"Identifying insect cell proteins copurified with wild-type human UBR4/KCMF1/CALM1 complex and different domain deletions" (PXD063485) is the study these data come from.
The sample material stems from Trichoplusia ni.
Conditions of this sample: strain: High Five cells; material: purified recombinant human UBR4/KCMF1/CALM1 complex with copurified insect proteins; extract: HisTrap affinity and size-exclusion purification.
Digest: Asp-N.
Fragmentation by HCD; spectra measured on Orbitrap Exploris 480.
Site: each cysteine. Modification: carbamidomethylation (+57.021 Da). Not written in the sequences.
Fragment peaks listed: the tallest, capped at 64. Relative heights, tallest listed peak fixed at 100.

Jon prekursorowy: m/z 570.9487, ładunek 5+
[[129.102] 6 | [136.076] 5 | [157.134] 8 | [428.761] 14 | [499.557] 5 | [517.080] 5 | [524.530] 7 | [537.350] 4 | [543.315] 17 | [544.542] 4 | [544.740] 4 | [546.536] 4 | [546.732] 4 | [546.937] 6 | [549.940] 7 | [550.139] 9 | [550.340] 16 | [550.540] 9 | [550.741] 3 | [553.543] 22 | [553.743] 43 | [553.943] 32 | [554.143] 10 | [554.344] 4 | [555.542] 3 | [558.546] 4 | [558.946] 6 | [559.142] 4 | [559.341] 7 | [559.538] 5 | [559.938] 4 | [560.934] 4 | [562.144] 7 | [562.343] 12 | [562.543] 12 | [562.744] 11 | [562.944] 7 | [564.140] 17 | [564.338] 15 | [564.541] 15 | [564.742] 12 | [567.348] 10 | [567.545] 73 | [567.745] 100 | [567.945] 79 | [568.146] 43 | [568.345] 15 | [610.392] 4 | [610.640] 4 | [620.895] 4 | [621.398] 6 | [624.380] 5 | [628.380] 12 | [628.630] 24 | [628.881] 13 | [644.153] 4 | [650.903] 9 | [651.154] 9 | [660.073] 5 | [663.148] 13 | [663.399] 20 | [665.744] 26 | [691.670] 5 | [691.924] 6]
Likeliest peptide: AIRPVYRPTIVKKRTKRFIRHQS, probability 60%; or none of these, probability 40%
Observed mass: 2849.707 Da
Fragment ions: 136.076 imm(Y), 157.134 a(2), 428.761 b(7)++, 537.350 b(5), 567.348 p-H2O^5, 567.545 p-NH3^5, 567.745 p-NH3^5 isotope, 567.945 p-NH3^5 2nd isotope, 568.146 p-NH3^5 3rd isotope, 665.744 y(16)+++